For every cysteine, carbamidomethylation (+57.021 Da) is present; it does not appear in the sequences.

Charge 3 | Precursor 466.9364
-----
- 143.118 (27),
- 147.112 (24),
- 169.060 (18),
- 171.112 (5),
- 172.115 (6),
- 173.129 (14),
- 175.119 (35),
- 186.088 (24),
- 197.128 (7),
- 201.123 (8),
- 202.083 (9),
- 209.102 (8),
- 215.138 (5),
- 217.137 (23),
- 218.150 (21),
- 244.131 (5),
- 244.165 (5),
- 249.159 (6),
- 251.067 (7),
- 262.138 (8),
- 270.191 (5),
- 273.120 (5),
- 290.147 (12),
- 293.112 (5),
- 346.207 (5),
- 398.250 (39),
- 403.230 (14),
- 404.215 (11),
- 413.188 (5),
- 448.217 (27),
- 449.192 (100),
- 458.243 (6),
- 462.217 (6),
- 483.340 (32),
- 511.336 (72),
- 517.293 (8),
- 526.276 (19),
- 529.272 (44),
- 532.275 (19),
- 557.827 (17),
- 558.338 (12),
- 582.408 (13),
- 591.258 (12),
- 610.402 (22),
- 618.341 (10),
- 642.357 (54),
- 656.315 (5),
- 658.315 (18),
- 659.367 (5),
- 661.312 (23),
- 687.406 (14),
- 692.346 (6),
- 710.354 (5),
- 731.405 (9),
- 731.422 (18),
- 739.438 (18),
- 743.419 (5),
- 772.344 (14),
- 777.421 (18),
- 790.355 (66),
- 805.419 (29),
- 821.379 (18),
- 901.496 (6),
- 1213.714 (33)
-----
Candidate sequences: {"GQVAK(me)LEAALGEAK": "85%"}
Modified residues: methylation on K5 | Formula: C61H107N17O20 | Monoisotopic mass: 1397.7878 Da | Share of listed intensity explained: 16% | Backbone bonds with an ion: 8 of 13 | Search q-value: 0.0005 | Protein: Prelamin-A/C (LMNA, P02545) | Position in protein: 167-180 | Precursor neutral mass: 1397.787 Da | Residues whose order the peaks leave open: G1-Q2, A4-K5, L6-E7, G11-E12
Fragment ions: 147.112 y1, 169.060 b2-17, 186.088 b2, 201.123 y2-17, 218.150 y2, 404.215 y4, 517.293 y5, 557.827 y11(2+), 618.341 b13-17(2+), 659.367 y7, 901.496 y9, 1213.714 y12

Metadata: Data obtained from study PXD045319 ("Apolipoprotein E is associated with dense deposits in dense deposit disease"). Sampled organism(s): Homo sapiens. The study compares the glomerular proteome of two forms of C3 glomerulopathy, dense deposit disease and C3 glomerulonephritis, to explain why deposits appear dense only in dense deposit disease. Glomeruli were laser-microdissected from kidney biopsies of patient cases and controls and analysed by label-free LC-MS/MS. Experimental condition: material: laser-microdissected glomeruli (FFPE kidney biopsy); clinical group: C3 glomerulonephritis. The protein sample was treated with trypsin for digestion.